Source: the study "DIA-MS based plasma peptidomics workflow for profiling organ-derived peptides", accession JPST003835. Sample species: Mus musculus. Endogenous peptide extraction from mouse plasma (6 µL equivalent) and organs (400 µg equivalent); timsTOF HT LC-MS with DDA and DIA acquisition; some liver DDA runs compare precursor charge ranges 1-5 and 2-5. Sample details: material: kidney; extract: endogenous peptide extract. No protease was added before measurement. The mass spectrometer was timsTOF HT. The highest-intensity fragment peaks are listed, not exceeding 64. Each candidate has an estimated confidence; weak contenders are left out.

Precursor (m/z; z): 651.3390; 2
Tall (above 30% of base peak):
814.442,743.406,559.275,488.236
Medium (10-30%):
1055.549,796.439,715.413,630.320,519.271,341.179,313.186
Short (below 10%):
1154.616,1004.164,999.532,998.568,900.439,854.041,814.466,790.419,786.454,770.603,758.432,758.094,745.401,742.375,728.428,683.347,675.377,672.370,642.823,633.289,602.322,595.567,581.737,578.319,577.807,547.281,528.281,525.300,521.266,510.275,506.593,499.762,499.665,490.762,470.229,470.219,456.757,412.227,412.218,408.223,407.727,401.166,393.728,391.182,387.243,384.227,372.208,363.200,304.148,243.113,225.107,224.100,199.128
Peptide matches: {"ESSRAVIAPSGVE": 0.99}
Calculated mass: 1300.6623 Da
Matched intensity: 73%
Backbone bonds with an ion: 8 of 12
Protein match: NADH dehydrogenase [ubiquinone] 1 beta subcomplex subunit 11, mitochondrial (Ndufb11, O09111)
Protein's organism: Mus musculus
Observed mass: 1300.663 Da
Order taken from the database: E1-S3, R4-V6
Fragment ions: {"814.44": "b(8)", "488.24": "y(5)", "743.41": "b(7)", "559.28": "y(6)", "1055.55": "b(11)", "519.27": "b(11)-H2O^2", "630.32": "b(6)", "796.44": "b(8)-H2O", "715.41": "a(7)", "490.76": "b(10)-H2O^2", "470.23": "y(5)-H2O", "407.73": "b(8)^2", "528.28": "b(11)^2", "304.15": "y(3)", "391.18": "y(4)", "642.82": "prec-NH3^2", "577.81": "b(12)^2", "363.20": "b(7)-H2O^2", "998.57": "y(10)", "372.21": "b(7)^2", "672.37": "y(7)", "1154.62": "b(12)", "499.76": "b(10)^2", "602.32": "a(6)"}